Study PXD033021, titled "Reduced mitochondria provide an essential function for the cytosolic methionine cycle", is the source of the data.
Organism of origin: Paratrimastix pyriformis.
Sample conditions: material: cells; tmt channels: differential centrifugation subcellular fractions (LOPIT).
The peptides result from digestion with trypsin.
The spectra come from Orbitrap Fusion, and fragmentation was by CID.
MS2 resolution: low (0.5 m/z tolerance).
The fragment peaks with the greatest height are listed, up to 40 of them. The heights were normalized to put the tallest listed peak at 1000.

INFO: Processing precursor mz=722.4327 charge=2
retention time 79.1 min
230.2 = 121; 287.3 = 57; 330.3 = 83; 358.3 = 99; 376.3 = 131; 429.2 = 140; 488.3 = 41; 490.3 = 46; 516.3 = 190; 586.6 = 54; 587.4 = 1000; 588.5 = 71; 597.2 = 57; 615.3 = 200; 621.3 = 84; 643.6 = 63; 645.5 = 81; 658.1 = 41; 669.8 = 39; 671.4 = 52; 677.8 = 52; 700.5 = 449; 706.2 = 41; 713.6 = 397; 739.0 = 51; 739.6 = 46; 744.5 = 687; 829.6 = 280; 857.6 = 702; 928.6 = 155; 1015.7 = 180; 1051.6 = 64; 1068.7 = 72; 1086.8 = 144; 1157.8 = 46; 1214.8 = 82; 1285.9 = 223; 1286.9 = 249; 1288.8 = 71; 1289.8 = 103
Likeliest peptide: [+229.1629]-GAASVELPNK[+229.1629] (prob. 99%)
Molecular formula: C58[13C]8H112N14[15N]2O19
Calculated mass: 1442.8499 Da
Mass error: +0.7 ppm
Explained intensity: 77%
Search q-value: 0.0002
Species: Paratrimastix pyriformis
Precursor neutral mass: 1442.851 Da
Peaks accounted for:
230.2 = 121 ?; 287.3 = 57 b_1; 330.3 = 83 a_2; 358.3 = 99 b_2; 376.3 = 131 y_1; 429.2 = 140 b_3; 488.3 = 41 a_4; 490.3 = 46 y_2; 516.3 = 190 b_4; 586.6 = 54 ?; 587.4 = 1000 y_3; 588.5 = 71 y_3 13C; 597.2 = 57 ?; 615.3 = 200 b_5; 621.3 = 84 ?; 643.6 = 63 ?; 645.5 = 81 ?; 658.1 = 41 ?; 669.8 = 39 ?; 671.4 = 52 ?; 677.8 = 52 ?; 700.5 = 449 y_4; 706.2 = 41 ?; 713.6 = 397 prec-H2O²⁺; 739.0 = 51 ?; 739.6 = 46 ?; 744.5 = 687 b_6; 829.6 = 280 y_5; 857.6 = 702 b_7; 928.6 = 155 y_6; 1015.7 = 180 y_7; 1051.6 = 64 b_9-NH3; 1068.7 = 72 ?; 1086.8 = 144 y_8; 1157.8 = 46 y_9; 1214.8 = 82 ?; 1285.9 = 223 ?; 1286.9 = 249 ?; 1288.8 = 71 ?; 1289.8 = 103 ?